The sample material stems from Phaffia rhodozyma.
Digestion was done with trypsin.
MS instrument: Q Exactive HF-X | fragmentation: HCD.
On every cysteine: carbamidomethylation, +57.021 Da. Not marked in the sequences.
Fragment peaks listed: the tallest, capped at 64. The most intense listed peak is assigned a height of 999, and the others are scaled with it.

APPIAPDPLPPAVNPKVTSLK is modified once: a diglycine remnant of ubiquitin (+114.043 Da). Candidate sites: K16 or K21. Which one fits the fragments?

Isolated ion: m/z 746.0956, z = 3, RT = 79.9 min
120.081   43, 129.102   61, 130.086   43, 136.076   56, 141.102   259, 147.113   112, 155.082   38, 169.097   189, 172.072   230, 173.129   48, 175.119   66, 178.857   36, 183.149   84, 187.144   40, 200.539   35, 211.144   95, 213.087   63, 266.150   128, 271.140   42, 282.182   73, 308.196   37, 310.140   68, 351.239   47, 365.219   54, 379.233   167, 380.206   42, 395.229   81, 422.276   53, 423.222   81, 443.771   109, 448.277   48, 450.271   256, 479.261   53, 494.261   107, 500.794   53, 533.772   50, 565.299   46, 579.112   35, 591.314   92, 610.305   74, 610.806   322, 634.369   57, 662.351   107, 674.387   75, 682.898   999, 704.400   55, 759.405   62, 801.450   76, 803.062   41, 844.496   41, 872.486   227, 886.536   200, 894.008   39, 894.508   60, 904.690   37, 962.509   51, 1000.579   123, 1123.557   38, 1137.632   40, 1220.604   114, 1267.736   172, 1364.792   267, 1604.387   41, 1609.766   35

With the modification on K16 there is a fit to y1 at 147.113 and y4 at 448.277; with it on K21 there is not. K16 is the modified position, so the peptide reads APPIAPDPLPPAVNPK[+114.0429]VTSLK.

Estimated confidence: 99%
Matched peaks: y1 147.113; y4 448.277; y7 886.536; y7^2 443.771; y8 1000.579; y8^2 500.794; y11 1267.736; y11^2 634.369; y12 1364.792; y12^2 682.898; y16^2 894.008; b2 169.097; b3 266.150; b4 379.233; b5 450.271; b7 662.351; b8 759.405; b9 872.486; b12 1137.632; y1-H2O 129.102; y1-NH3 130.086; y12-NH3^2 674.387; a2 141.102; a4 351.239; a5 422.276; a9 844.496; internal-PI-CO 183.149; internal-PI 211.144; internal-PD 213.087; internal-PIA 282.182; internal-PPI 308.196; internal-PDP 310.140; internal-PPAV 365.219; internal-PDPL 423.222; internal-PPAVN 479.261; internal-PIAPD 494.261; internal-PPIAPD 591.314; y16^2+i 894.508